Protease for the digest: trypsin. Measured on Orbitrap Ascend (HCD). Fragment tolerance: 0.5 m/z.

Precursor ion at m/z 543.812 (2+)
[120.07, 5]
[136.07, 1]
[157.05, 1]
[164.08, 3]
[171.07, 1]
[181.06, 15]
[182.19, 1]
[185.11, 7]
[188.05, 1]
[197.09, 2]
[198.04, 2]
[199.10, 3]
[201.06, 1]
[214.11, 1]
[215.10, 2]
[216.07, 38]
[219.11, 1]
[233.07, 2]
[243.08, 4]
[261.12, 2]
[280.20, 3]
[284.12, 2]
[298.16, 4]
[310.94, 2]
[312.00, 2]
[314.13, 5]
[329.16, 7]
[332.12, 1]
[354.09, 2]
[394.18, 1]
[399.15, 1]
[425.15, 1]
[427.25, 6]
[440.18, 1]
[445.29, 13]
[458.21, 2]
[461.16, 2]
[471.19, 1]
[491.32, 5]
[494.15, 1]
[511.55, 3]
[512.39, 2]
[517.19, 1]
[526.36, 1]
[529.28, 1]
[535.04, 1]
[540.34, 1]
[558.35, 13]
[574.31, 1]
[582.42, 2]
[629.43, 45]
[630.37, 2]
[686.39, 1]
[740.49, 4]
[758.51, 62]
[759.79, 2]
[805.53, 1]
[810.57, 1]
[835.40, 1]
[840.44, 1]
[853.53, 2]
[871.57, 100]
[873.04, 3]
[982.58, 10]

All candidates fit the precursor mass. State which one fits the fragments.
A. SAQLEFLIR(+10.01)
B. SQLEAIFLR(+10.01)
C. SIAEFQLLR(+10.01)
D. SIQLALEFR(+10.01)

B. Looking at matched b and y ions, we get 4 for A, 11 for B, 4 for C and 7 for D.

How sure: 0.99
Annotation:
* 185.11 = y_1
* 298.16 = y_2
* 445.29 = y_3
* 558.35 = y_4
* 629.43 = y_5
* 758.51 = y_6
* 871.57 = y_7
* 216.07 = b_2
* 329.16 = b_3
* 280.20 = y_2-18
* 740.49 = y_6-18
* 853.53 = y_7-18
* 982.58 = y_8-17
* 491.32 = y_8-18(2+)
* 198.04 = b_2-18
* 199.10 = b_2-17
* 120.07 = imm(F)
* 630.37 = y_5 13C